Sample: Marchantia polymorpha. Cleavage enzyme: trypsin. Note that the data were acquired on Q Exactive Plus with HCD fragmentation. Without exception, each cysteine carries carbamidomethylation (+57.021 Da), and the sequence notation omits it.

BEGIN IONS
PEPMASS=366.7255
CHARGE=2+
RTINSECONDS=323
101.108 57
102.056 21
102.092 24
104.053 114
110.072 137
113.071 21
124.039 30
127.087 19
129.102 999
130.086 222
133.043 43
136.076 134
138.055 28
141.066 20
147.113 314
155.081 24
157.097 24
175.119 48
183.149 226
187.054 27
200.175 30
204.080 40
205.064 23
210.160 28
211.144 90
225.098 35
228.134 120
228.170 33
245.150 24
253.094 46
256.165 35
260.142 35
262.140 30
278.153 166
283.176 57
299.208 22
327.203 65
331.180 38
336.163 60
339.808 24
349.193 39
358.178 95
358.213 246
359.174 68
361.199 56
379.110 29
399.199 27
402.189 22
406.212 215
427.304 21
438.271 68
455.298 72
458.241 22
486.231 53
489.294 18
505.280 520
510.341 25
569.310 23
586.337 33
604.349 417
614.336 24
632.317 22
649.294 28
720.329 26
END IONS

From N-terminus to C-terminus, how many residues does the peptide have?
Number of residues: 7.

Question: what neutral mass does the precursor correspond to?
Result 731.436 Da; calc: (m/z − 1.00728) × 2.

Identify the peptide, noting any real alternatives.
KVVGAMK (prob. 0.99)

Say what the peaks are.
{"a1": 101.108, "imm(M)": 104.053, "y1-H2O": 129.102, "y1-NH3": 130.086, "y1": 147.113, "internal VG": 157.097, "a2": 200.175, "b2-H2O": 210.160, "b2-NH3": 211.144, "internal VGA": 228.134, "b2": 228.170, "internal VVG": 256.165, "y2-H2O": 260.142, "y2": 278.153, "internal VVGA": 327.203, "y3-H2O": 331.180, "y3": 349.193, "p-NH3++": 358.213, "internal VGAM": 359.174, "y4": 406.212, "a5": 427.304, "b5-NH3": 438.271, "b5": 455.298, "y5": 505.280, "b6-NH3": 569.310, "b6": 586.337, "y6": 604.349}

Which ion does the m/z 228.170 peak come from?
The peak at m/z 228.170 is assigned to b2, which represents the first 2 residues (KV), charge 1+.

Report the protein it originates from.
Thioredoxin domain-containing protein (AXG93_17s1020, A0A176VHX6), residues 324 to 330.

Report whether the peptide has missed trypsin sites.
Count: 1. Location: after K1.